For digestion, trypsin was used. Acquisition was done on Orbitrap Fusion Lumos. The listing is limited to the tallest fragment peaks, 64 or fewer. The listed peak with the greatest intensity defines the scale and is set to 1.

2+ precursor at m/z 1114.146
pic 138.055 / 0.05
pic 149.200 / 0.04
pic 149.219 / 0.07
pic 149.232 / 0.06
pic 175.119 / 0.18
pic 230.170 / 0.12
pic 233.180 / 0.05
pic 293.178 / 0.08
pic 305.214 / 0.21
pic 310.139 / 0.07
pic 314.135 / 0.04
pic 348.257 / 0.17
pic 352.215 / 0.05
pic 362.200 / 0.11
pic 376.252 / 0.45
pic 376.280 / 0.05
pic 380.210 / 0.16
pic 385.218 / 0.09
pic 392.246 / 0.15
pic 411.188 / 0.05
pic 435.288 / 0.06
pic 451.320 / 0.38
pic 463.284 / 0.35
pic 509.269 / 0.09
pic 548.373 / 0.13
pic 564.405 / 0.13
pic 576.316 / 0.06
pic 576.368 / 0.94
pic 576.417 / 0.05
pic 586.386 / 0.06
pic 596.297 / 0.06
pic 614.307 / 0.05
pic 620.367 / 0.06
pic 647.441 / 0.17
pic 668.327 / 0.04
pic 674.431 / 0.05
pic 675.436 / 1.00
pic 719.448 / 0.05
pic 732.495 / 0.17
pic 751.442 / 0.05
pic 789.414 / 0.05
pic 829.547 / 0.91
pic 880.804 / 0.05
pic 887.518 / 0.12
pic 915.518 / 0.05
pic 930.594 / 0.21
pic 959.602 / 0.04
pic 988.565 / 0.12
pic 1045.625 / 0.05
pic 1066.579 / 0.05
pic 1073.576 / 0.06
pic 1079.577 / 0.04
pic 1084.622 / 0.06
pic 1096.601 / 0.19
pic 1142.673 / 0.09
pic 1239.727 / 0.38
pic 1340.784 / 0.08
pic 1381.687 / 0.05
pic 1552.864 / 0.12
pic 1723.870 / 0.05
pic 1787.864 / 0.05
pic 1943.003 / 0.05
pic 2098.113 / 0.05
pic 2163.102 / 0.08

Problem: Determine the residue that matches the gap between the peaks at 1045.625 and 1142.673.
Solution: They sit 97.048 apart, and that matches proline (P) (residue mass 97.053).

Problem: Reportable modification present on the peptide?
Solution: Yes, the peptide carries a TMTpro tag on the N-terminus and a TMTpro tag on K16.

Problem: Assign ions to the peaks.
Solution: [(305.214, "intact tag"), (310.139, "internal PPD"), (314.135, "internal PDT"), (392.246, "b1"), (411.188, "internal PDTP"), (435.288, "a2"), (451.320, "y1"), (463.284, "b2"), (548.373, "a3"), (564.405, "y2"), (576.368, "b3"), (620.367, "y9²⁺"), (647.441, "a4"), (675.436, "b4"), (732.495, "y4"), (829.547, "y5"), (887.518, "b6"), (930.594, "y6"), (988.565, "b7"), (1045.625, "y7"), (1142.673, "y8"), (1239.727, "y9"), (1340.784, "y10"), (1552.864, "y12")]

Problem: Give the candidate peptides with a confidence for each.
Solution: [TMTpro]-SALVPDTPPDTPPALK[TMTpro]
Confidence: 0.99

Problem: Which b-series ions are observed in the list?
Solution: b1, b2, b3, b4, b6 and b7.

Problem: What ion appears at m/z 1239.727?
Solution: The signal at m/z 1239.727 corresponds to y9, namely the last 9 residues (PPDTPPALK), charge 1+.